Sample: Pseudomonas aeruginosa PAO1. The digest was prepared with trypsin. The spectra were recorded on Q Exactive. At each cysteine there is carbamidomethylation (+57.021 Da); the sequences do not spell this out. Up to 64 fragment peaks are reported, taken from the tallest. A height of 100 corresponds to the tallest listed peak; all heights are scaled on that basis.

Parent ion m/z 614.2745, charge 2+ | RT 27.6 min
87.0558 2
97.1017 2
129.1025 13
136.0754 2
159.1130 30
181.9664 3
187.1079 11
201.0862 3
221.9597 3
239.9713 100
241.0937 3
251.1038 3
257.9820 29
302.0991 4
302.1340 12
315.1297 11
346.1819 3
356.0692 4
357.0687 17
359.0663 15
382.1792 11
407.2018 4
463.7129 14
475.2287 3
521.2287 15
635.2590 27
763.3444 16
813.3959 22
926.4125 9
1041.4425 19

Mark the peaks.
346.1819 = y_3+; 475.2287 = y_4+; 635.2590 = y_5+; 763.3444 = y_6+; 382.1792 = y_6++; 926.4125 = y_7+; 463.7129 = y_7++; 1041.4425 = y_8+; 521.2287 = y_8++; 187.1079 = b_2+; 302.1340 = b_3+; 159.1130 = a_2+; 87.0558 = imm N; 136.0754 = imm Y

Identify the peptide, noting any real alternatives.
{"SVDYKCENGR": "confident"}

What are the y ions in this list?
y3, y4, y5, y6, y7 and y8.

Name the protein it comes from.
Membrane-bound lysozyme inhibitor of C-type lysozyme (mliC, Q9I574), residues 46 to 55.